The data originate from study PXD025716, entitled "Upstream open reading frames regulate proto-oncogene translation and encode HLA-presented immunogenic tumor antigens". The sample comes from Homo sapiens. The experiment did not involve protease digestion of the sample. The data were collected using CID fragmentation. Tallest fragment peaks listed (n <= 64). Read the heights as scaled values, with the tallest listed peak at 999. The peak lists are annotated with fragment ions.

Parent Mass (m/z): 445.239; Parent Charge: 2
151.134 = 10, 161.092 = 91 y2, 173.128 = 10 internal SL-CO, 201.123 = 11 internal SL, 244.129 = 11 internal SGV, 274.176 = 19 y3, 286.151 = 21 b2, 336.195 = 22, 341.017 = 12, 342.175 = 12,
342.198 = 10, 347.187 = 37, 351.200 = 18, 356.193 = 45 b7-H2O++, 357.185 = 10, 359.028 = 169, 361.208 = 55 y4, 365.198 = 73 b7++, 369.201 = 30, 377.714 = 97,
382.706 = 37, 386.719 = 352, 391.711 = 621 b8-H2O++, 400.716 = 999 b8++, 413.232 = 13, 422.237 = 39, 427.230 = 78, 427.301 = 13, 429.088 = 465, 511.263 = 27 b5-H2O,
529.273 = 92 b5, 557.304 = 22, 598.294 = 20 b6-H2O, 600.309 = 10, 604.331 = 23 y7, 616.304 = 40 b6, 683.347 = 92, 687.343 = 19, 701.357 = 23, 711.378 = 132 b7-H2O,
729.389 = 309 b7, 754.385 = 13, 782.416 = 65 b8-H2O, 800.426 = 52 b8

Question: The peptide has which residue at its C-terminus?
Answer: Alanine, symbol A.

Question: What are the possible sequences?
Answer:
1) ERSGVSLAA, firm, 99%

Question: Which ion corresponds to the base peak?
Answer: The ion observed at m/z 400.716 is b8++. It represents the first 8 residues (ERSGVSLA), charge 2+.